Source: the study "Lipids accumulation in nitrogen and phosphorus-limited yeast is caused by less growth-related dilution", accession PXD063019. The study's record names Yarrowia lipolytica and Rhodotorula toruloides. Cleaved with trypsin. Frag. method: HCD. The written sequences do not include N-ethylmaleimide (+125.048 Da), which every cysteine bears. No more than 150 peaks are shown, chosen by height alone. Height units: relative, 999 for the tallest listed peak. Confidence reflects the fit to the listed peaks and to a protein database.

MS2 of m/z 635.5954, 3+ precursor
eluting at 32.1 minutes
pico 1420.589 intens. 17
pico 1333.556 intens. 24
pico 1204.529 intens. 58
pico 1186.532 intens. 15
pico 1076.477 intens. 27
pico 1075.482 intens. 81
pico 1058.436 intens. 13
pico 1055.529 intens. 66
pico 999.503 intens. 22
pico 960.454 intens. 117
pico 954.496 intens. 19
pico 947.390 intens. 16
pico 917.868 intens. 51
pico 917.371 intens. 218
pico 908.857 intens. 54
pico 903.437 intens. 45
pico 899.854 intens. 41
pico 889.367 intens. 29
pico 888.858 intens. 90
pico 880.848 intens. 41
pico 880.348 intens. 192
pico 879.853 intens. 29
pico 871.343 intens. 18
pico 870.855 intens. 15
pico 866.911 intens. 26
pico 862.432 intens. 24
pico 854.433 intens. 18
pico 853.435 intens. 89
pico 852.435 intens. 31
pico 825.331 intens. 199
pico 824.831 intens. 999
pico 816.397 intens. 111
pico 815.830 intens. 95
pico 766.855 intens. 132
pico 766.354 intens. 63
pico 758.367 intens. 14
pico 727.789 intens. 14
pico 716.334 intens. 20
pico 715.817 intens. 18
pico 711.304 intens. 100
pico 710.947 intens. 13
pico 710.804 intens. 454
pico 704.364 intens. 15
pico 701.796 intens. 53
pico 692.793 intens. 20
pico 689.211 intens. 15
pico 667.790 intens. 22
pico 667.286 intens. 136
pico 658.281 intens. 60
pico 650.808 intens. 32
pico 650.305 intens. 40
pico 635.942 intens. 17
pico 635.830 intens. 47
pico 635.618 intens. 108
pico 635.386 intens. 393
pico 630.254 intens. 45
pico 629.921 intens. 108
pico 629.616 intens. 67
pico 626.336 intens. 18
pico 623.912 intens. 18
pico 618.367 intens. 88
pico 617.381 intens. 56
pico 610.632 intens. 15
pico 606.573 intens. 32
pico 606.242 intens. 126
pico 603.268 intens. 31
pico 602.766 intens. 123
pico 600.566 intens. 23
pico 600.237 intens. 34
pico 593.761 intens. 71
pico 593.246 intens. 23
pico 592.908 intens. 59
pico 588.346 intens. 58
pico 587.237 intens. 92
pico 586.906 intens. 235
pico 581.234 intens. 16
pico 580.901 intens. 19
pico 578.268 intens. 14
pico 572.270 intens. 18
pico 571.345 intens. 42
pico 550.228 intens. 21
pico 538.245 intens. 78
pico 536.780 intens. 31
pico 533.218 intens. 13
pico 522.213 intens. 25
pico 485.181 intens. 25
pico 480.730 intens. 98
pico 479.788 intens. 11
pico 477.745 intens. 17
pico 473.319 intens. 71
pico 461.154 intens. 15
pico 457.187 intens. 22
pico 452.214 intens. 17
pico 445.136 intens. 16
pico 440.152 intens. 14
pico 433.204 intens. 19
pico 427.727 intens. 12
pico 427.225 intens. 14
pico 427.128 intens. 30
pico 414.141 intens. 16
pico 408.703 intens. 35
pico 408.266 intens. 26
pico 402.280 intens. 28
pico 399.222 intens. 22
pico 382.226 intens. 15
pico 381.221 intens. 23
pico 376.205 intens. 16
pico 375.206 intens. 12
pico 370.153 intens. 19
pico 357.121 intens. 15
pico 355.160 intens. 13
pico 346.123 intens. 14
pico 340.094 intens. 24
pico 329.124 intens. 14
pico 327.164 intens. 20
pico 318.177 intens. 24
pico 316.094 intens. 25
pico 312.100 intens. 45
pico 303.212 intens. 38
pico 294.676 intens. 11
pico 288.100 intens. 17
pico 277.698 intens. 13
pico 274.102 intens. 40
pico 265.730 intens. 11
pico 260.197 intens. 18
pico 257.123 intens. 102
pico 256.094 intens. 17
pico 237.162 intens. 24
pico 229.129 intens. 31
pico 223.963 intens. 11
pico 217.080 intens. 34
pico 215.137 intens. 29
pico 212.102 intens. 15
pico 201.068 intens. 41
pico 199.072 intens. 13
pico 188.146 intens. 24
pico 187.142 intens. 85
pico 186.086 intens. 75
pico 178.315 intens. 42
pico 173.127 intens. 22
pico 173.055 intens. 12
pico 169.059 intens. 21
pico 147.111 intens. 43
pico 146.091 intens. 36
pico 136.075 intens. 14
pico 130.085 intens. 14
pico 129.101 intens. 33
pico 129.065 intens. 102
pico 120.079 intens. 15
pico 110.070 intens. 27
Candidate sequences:
1. AGQCSEEDGSCDAVRK (prob. 0.99)
Mods: only the fixed ones
Elemental formula: C74H117N23O32S2
Error: -1.7 ppm
Cleavages seen: 15 of 15
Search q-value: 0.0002
Residues whose order the peaks leave open: none
Annotated peaks:
824.831 y13++
710.804 y12++
917.371 y15++
825.331 y13++ iso1
880.348 y14-NH3++
667.286 y11++
602.766 y10++
960.454 y8
816.397 y6
629.921 prec-NH3+++
257.123 b3
129.065 b2
711.304 y12++ iso1
480.730 y8++
815.830 y13-H2O++
888.858 y14++
1075.482 y9
538.245 y9++
186.086 int(GQ)
473.319 y4
593.761 y10-H2O++
658.281 y11-H2O++
592.908 y14+++
1204.529 y10
588.346 y5
908.857 y15-NH3++
701.796 y12-H2O++
917.868 y15++ iso1
630.254 prec-NH3+++ iso1
903.437 y7
147.111 y1
880.848 y14-NH3++ iso1
303.212 y2
408.703 y6++
217.080 int(SE)
129.101 y1-H2O
603.268 y10++ iso1
229.129 a3
427.128 int(CSE-H2O)
889.367 y14++ iso1
402.280 y3
1076.477 y9 iso1
316.094 int(CS)
485.181 b4
237.162 y4++
1333.556 y11
593.246 y14+++ iso1
667.790 y11++ iso1
457.187 a4
1420.589 y12
452.214 y7++
288.100 int(CS-CO)
414.141 int(GQC)
445.136 int(CSE)
357.121 int(QC)
130.085 y1-NH3
346.123 int(SEE)
199.072 int(SE-H2O)
173.055 int(DG)
294.676 y5++